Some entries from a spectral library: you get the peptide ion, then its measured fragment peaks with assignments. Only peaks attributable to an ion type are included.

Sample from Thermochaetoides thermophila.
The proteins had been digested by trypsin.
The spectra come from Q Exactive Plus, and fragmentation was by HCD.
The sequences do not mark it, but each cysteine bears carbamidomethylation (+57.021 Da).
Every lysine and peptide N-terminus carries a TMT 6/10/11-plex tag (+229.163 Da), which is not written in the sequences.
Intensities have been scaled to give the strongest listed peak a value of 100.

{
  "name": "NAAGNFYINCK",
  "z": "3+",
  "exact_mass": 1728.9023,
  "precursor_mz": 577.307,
  "ions": [[120.08, 42.6, "immonium F"], [136.08, 65.3, "immonium Y"], [172.07, 3.4, "internal-GN"], [228.13, 2.4, "internal-IN"], [230.17, 14.5, "whole tag"], [268.66, 2.4, "y2++"], [325.68, 4.0, "y3++"], [344.21, 3.4, "b1"], [376.27, 28.4, "y1"], [415.25, 8.0, "b2"], [486.29, 15.6, "b3"], [536.31, 37.1, "y2"], [543.31, 13.0, "b4"], [629.36, 7.5, "a5"], [633.32, 17.1, "y3-NH3"], [650.35, 91.0, "y3"], [657.35, 100.0, "b5"], [746.41, 10.1, "y4-NH3"], [763.43, 36.1, "y4"], [776.42, 21.4, "a6"], [804.42, 87.7, "b6"], [909.47, 1.9, "y5-NH3"], [926.50, 6.9, "y5"], [939.49, 8.6, "a7"], [950.46, 3.5, "b7-NH3"], [967.48, 33.6, "b7"], [1080.57, 2.1, "b8"]]
}
Estimated confidence: confident, 99%